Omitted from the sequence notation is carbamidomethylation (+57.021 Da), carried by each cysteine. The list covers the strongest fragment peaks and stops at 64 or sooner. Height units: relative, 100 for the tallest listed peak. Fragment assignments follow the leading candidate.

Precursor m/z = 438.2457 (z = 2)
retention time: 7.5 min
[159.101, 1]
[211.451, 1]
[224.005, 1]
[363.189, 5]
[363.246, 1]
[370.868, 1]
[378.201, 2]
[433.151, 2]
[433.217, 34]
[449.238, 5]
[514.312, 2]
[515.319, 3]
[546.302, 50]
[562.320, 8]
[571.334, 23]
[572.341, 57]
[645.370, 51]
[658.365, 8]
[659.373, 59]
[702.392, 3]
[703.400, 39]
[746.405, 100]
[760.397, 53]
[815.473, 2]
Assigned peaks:
378.20,y4
449.24,y5
562.32,y6
433.22,z5
546.30,z6
645.37,z7
760.40,z8
515.32,c5
572.34,c6
659.37,c7
746.41,c8
363.19,z4+1
514.31,c5-1
571.33,c6-1
658.37,c7-1
Candidates, best first:
1. VDVIAGSSK (99%)
Formula: C37H66N10O14 | Precursor error: +1.0 ppm | Intensity explained: 90% | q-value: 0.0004 | Stretches of unproven order: none

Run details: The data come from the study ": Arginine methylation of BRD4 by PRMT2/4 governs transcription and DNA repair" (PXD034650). Organism: Homo sapiens. Sample conditions: strain: HEK293T; material: Myc-BRD4 immunoprecipitate gel band; genotype: overexpression of Myc-BRD4. The proteins were cleaved with trypsin. Spectra were recorded on Orbitrap Fusion Lumos using ETD fragmentation.